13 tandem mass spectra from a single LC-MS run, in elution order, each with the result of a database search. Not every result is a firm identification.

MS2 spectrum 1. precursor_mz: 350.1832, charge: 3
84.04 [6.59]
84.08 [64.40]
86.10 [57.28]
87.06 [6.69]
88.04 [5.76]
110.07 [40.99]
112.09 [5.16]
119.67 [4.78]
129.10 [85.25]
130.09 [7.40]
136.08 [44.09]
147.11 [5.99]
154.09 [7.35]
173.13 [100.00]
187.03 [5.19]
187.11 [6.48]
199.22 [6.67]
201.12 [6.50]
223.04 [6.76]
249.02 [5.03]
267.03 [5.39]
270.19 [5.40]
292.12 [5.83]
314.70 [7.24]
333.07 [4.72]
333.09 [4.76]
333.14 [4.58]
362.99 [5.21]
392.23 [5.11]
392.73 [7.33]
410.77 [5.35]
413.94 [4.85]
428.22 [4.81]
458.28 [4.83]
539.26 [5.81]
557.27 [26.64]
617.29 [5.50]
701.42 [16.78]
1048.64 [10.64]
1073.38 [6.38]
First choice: no peptide assigned
Neutral mass: 1047.528 Da

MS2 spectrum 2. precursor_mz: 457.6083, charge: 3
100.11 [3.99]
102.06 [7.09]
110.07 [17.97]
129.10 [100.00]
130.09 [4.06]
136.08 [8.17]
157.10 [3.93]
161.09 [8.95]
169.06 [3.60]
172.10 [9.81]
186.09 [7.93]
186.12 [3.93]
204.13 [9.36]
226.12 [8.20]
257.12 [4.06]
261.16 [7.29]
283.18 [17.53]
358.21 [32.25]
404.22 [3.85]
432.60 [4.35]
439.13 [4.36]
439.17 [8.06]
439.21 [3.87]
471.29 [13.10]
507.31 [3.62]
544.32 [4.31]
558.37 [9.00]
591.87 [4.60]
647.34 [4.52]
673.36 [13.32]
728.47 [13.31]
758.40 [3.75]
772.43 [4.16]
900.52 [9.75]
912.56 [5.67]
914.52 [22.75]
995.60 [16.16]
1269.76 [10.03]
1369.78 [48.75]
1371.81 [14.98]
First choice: TSARKEVKLPGKG
Conf.: 99%
Share of listed intensity explained: 34% | Species: Homo sapiens | Neutral mass: 1369.803 Da | Order taken from the database: A3-K5, K12-G13
Ions assigned: 358.21 -> y4+ | 283.18 -> PGK internal | 995.60 -> b9-H2O+ | 673.36 -> b6+ | 471.29 -> y5+ | 1269.76 -> y12+ | 900.52 -> b8+ | 204.13 -> y2+ | 161.09 -> a2+ | 261.16 -> y3+ | 102.06 -> Imm-E | 591.87 -> y11++ | 544.32 -> b5+ | 772.43 -> b7+ | 186.12 -> y2-H2O+ | 507.31 -> b9++

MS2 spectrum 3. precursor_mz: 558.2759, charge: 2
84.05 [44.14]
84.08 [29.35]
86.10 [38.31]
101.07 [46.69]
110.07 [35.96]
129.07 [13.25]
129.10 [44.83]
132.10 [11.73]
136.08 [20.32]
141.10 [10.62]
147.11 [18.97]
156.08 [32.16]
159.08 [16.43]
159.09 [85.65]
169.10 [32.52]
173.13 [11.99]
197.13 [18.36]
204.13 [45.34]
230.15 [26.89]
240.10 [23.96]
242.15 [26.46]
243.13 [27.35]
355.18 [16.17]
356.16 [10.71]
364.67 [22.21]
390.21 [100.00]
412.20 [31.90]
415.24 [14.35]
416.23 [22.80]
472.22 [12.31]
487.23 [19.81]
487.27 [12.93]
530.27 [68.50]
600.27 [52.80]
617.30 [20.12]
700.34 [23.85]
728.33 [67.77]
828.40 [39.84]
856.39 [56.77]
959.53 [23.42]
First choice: DAREQQQQI
Conf.: 95%
Share of listed intensity explained: 39% | Species: Homo sapiens | Neutral mass: 1114.537 Da | Order taken from the database: D1-E4
Ions assigned: 728.33 -> b6+ | 856.39 -> b7+ | 600.27 -> b5+ | 101.07 -> Imm-Q | 84.05 -> Imm-E-H2O | 828.40 -> a7+ | 86.10 -> Imm-L/I | 243.13 -> y2-NH3+ | 242.15 -> y2-H2O+ | 700.34 -> a6+ | 364.67 -> b6++ | 159.08 -> a2+ | 472.22 -> b4+ | 132.10 -> y1+ | 356.16 -> b6-NH3++

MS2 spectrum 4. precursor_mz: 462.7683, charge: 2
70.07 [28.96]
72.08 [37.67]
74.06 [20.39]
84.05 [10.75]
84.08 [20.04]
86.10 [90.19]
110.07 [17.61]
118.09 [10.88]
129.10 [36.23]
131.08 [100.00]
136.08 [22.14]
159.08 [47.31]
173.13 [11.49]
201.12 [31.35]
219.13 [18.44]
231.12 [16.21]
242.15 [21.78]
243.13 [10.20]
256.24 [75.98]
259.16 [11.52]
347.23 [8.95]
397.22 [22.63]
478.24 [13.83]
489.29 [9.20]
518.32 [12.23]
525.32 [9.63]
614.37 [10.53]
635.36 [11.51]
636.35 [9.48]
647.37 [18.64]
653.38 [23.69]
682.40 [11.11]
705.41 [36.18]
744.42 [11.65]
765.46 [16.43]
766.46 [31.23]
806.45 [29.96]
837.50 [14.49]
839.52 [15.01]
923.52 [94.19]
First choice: no confident match
Neutral mass: 923.522 Da

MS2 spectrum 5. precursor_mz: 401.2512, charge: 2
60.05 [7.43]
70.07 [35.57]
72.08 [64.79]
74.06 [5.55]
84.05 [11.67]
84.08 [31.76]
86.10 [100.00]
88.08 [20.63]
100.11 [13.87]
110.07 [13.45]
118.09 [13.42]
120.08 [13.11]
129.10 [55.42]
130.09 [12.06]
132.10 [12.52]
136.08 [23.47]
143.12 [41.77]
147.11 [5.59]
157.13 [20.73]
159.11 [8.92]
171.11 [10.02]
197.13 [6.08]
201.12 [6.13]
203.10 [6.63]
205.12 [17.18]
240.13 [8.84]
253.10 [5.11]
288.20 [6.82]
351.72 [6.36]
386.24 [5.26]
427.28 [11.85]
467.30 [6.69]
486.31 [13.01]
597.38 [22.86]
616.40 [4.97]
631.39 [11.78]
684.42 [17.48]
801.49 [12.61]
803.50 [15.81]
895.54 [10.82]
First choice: GLARAKSV
Conf.: 50%
Close rivals: other, 50%
Neutral mass: 800.488 Da
Ions assigned: 86.10 -> Imm-L/I | 72.08 -> Imm-V | 143.12 -> a2+ | 84.08 -> Imm-K-NH3 | 597.38 -> b6+ | 684.42 -> b7+ | 205.12 -> y2+ | 118.09 -> y1+ | 801.49 -> precursor+ | 427.28 -> ARAK internal | 631.39 -> y6+ | 171.11 -> b2+ | 60.05 -> Imm-S | 386.24 -> y4-H2O+

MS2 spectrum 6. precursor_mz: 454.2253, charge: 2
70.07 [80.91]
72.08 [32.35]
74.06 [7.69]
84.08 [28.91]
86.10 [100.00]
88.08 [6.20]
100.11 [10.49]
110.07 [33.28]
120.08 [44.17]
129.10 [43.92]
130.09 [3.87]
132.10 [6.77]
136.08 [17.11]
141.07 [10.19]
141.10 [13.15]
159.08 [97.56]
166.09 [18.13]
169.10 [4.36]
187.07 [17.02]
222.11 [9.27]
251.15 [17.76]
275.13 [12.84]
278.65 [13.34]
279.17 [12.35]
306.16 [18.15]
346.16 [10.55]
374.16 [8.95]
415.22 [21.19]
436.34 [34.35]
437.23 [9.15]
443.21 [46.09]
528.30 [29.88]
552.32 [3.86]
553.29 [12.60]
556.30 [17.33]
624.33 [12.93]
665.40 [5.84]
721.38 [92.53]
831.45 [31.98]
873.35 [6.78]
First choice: DAPAHHLF
Conf.: 85%
Close rivals: other, 15%
Share of listed intensity explained: 66% | Neutral mass: 906.436 Da | Order taken from the database: D1-A2
Ions assigned: 86.10 -> Imm-L/I | 159.08 -> a2+ | 721.38 -> y6+ | 70.07 -> Imm-P | 443.21 -> PAHH internal | 120.08 -> Imm-F | 110.07 -> Imm-H | 306.16 -> PAH internal | 166.09 -> y1+ | 251.15 -> HL internal | 556.30 -> PAHHL internal | 187.07 -> b2+ | 141.10 -> AP-CO internal | 624.33 -> y5+ | 275.13 -> HH internal | 553.29 -> y4+ | 279.17 -> y2+ | 346.16 -> AHH internal | 169.10 -> AP internal

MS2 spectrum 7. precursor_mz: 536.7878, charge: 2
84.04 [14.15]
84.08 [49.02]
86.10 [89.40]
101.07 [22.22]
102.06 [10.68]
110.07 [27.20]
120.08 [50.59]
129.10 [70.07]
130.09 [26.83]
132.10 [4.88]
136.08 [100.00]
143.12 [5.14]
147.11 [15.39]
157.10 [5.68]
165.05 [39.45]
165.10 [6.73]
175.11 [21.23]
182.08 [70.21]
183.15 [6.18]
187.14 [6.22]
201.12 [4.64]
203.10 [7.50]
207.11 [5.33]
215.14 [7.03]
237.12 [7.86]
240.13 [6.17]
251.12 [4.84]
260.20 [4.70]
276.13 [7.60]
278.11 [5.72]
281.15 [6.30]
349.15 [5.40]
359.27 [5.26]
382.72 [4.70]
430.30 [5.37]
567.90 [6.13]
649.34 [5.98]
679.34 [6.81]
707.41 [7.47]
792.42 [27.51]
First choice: TTYNYAVLK
Conf.: 98%
Share of listed intensity explained: 52% | Species: Homo sapiens | Neutral mass: 1071.561 Da | Order taken from the database: N4-Y5
Ions assigned: 136.08 -> Imm-Y | 86.10 -> Imm-L/I | 129.10 -> y1-H2O+ | 84.08 -> Imm-K-NH3 | 130.09 -> y1-NH3+ | 175.11 -> a2+ | 147.11 -> y1+ | 203.10 -> b2+ | 707.41 -> y6+ | 349.15 -> NYA internal | 430.30 -> y4+ | 359.27 -> y3+ | 260.20 -> y2+

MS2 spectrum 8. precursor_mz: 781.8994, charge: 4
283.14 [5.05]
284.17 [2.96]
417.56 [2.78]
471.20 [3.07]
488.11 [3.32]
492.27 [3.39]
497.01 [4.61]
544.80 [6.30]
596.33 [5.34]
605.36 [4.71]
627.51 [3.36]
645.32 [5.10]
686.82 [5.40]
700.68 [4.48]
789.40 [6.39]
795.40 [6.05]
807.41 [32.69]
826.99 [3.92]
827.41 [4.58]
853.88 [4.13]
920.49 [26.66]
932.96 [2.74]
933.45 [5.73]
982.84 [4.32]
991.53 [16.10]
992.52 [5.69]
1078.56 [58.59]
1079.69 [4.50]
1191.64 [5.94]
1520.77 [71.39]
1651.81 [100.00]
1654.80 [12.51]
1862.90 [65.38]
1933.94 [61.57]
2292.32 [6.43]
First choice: no confident match
Neutral mass: 3123.568 Da

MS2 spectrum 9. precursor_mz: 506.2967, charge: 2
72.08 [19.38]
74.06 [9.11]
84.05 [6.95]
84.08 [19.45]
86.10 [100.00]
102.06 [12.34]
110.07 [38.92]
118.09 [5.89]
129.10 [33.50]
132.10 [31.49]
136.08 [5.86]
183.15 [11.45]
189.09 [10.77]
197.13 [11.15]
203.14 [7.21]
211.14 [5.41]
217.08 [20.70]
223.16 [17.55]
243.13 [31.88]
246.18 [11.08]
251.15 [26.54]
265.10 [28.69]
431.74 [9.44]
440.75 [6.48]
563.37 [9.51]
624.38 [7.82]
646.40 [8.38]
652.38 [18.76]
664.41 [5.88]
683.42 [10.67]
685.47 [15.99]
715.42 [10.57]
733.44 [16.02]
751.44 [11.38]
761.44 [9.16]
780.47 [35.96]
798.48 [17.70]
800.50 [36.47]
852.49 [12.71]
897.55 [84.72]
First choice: HLKALTSEL
Conf.: 90%
Share of listed intensity explained: 51% | Species: Homo sapiens | Neutral mass: 1010.579 Da | Order taken from the database: H1-L2, K3-L5
Ions assigned: 86.10 -> Imm-L/I | 110.07 -> Imm-H | 243.13 -> y2-H2O+ | 132.10 -> y1+ | 251.15 -> b2+ | 217.08 -> SE internal | 84.08 -> Imm-K-NH3 | 223.16 -> a2+ | 733.44 -> b7-H2O+ | 102.06 -> Imm-E | 751.44 -> b7+ | 189.09 -> TS internal | 563.37 -> b5+ | 431.74 -> b8-H2O++ | 761.44 -> y7+ | 74.06 -> Imm-T | 646.40 -> b6-H2O+ | 84.05 -> Imm-E-H2O | 440.75 -> b8++ | 664.41 -> b6+
Probably mixed in: LPDGRIIKV, charge 2, m/z 505.82; its peaks: 118.09 -> y1+ | 211.14 -> b2+ | 246.18 -> y2+ | 652.38 -> b6+ | 685.47 -> y6+ | 800.50 -> y7+ | 897.55 -> y8+

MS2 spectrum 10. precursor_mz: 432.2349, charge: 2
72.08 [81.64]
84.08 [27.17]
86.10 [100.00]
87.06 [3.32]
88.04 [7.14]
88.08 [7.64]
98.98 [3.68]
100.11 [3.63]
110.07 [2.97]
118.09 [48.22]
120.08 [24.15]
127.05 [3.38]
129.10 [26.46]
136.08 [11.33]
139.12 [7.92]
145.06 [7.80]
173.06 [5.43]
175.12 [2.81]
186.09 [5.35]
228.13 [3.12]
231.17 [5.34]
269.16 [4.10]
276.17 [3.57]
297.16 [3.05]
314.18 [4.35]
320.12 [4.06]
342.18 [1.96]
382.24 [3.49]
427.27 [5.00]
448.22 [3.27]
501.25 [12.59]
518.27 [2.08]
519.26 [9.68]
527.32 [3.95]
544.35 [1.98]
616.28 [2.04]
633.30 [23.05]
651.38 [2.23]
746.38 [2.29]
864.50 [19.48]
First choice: DGFKANLV
Conf.: 90%
Share of listed intensity explained: 79% | Species: Homo sapiens | Neutral mass: 862.455 Da | Order taken from the database: D1-G2
Ions assigned: 86.10 -> Imm-L/I | 72.08 -> Imm-V | 118.09 -> y1+ | 84.08 -> Imm-K-NH3 | 120.08 -> Imm-F | 633.30 -> b6+ | 501.25 -> b5-H2O+ | 519.26 -> b5+ | 145.06 -> a2+ | 88.04 -> a1+ | 173.06 -> b2+ | 186.09 -> AN internal | 231.17 -> y2+ | 427.27 -> KANL internal | 314.18 -> KAN internal | 320.12 -> b3+ | 527.32 -> y5-NH3+ | 276.17 -> FK internal | 87.06 -> Imm-N | 448.22 -> b4+ | 228.13 -> NL internal | 746.38 -> b7+ | 616.28 -> b6-NH3+ | 544.35 -> y5+

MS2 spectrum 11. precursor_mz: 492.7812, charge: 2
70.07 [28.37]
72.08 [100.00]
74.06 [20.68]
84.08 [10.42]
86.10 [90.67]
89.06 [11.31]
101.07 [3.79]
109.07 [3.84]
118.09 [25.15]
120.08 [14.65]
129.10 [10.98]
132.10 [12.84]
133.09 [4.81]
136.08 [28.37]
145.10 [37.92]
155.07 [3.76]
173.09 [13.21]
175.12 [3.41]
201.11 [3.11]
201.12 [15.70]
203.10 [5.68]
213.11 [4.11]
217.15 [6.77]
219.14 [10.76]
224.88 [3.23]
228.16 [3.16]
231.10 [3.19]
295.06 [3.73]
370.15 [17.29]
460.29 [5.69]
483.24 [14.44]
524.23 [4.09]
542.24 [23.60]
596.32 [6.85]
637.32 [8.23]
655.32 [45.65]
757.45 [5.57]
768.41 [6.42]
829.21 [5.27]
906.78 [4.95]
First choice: TATMHILVV
Conf.: 85%
Close rivals: other, 15%
Share of listed intensity explained: 66% | Species: Homo sapiens | Neutral mass: 983.548 Da | Order taken from the database: T1-A2, T3-H5
Ions assigned: 72.08 -> Imm-V | 86.10 -> Imm-L/I | 655.32 -> b6+ | 145.10 -> a2+ | 118.09 -> y1+ | 542.24 -> b5+ | 74.06 -> a1+ | 370.15 -> TMH internal | 483.24 -> TMHI internal | 173.09 -> b2+ | 637.32 -> b6-H2O+ | 217.15 -> y2+ | 768.41 -> b7+ | 524.23 -> b5-H2O+

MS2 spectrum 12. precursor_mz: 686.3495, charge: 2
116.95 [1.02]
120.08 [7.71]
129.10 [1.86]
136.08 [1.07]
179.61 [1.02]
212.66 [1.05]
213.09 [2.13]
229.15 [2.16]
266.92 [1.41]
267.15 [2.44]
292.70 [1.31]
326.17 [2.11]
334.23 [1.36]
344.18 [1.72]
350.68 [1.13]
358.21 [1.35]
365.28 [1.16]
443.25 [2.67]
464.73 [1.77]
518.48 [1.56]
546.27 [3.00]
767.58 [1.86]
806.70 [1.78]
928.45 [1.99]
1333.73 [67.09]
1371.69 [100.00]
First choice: no confident match
Neutral mass: 1370.684 Da

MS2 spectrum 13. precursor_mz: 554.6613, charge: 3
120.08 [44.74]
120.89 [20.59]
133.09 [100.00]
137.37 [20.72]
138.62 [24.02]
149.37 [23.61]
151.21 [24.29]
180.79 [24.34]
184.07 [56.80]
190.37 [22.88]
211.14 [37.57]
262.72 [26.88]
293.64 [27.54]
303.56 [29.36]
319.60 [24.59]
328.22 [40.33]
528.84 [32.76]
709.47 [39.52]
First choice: no reliable match
Neutral mass: 1660.962 Da

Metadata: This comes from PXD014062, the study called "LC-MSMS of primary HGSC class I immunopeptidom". The sample material stems from Homo sapiens. Tumor homogenized in CHAPS lysis buffer; MHC class I peptides immunoprecipitated with W6/32 antibody beads, dried; nano-LC C18 56-min gradient on Q Exactive HF, data-dependent top-20 MS/MS. Recorded for this sample: material: ovarian tumor tissue; clinical group: high-grade serous ovarian carcinoma; extract: MHC class I immunoprecipitated peptides (W6/32). There was no protease digestion in this experiment. Run on Q Exactive HF.